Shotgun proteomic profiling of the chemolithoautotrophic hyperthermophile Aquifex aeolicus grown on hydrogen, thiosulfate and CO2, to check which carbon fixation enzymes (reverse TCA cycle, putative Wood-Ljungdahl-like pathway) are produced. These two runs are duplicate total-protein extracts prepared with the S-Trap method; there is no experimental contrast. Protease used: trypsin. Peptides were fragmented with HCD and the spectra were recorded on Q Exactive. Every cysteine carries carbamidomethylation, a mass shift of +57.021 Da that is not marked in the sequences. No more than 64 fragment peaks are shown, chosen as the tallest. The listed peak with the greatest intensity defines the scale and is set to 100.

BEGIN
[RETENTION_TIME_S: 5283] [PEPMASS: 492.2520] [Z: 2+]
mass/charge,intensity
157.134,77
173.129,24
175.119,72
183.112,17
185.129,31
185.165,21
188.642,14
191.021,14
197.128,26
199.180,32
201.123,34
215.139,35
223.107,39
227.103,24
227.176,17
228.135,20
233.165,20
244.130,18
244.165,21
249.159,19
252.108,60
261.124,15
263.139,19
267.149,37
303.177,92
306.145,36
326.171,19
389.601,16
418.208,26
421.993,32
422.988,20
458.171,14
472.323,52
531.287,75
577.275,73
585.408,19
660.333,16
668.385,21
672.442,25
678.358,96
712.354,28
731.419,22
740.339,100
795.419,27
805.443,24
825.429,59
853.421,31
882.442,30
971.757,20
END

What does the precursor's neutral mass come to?
The m/z less the proton mass (1.00728), all multiplied by 2, is 982.489 Da.

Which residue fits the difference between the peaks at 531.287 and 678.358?
The gap amounts to 147.071; the matching residue is phenylalanine (F) at residue mass 147.068.

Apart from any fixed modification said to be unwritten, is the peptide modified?
Negative.

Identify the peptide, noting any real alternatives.
- TGFFLDQR | secure

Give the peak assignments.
{"y_1": 175.12, "y_2": 303.18, "b_3": 306.15, "y_3": 418.21, "y_4": 531.29, "y_5-H2O": 660.33, "y_5": 678.36, "y_6": 825.43, "y_7": 882.44}